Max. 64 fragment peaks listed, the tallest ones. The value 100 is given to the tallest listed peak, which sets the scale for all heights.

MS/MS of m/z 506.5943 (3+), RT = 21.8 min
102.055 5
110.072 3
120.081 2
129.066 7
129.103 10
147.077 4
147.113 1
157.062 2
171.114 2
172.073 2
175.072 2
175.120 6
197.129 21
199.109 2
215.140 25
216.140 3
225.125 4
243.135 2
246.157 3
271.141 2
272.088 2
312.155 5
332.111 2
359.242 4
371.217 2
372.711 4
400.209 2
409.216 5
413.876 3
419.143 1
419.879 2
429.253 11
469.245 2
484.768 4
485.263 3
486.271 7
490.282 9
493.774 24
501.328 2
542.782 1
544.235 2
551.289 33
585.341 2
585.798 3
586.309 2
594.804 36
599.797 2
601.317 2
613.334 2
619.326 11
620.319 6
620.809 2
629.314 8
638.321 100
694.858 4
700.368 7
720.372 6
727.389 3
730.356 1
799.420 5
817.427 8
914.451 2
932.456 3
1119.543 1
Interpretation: EISSDELNELGRR 0.99
Calculated mass: 1516.7481 Da; Matched intensity: 65%; Bonds covered: 9 of 12; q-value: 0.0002; Protein match: phosphoglycolate phosphatase (DVU_0338, Q72F76); Protein positions: 67-79
Fragment ions:
102.055 5 a1
110.072 3 none
120.081 2 none
129.066 7 none
129.103 10 none
147.077 4 internal-SS-28
147.113 1 none
157.062 2 internal-SS-18
171.114 2 internal-LG
172.073 2 none
175.072 2 internal-SS
175.120 6 y1
197.129 21 none
199.109 2 none
215.140 25 a2
216.140 3 none
225.125 4 b2-18
243.135 2 b2
246.157 3 none
271.141 2 none
272.088 2 none
312.155 5 b3-18
332.111 2 internal-SDE
359.242 4 none
371.217 2 y3-17
372.711 4 y6^2
400.209 2 none
409.216 5 none
413.876 3 none
419.143 1 internal-SSDE
419.879 2 none
429.253 11 y7^2
469.245 2 none
484.768 4 y8-18^2
485.263 3 y8-17^2
486.271 7 none
490.282 9 none
493.774 24 y8^2
501.328 2 y4
542.782 1 none
544.235 2 none
551.289 33 y9^2
585.341 2 none
585.798 3 y10-18^2
586.309 2 none
594.804 36 y10^2
599.797 2 none
601.317 2 none
613.334 2 none
619.326 11 none
620.319 6 none
620.809 2 none
629.314 8 y11-18^2
638.321 100 y11^2
694.858 4 y12^2
700.368 7 none
720.372 6 none
727.389 3 y6-17
730.356 1 none
799.420 5 none
817.427 8 none
914.451 2 none
932.456 3 none
1119.543 1 none
Apparently also in the isolation window: SKGNVVDPTEMIAR (3+), giving 246.157 is y2 | 359.242 is y3 | 486.271 is b5 | 490.282 is y4 | 585.341 is b6 | 619.326 is y5 | 700.368 is b7 | 720.372 is y6 | 817.427 is y7 | 932.456 is y8

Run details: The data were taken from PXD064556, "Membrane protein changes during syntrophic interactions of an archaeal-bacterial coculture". Organisms in this study: Nitratidesulfovibrio vulgaris str. Hildenborough and Methanococcus maripaludis S2. Sample details: material: whole cells; medium: CCMA medium, anaerobic, 37 °C; time: stationary phase. Protease used: trypsin. Which instrument and fragmentation? Orbitrap Exploris 480 and HCD.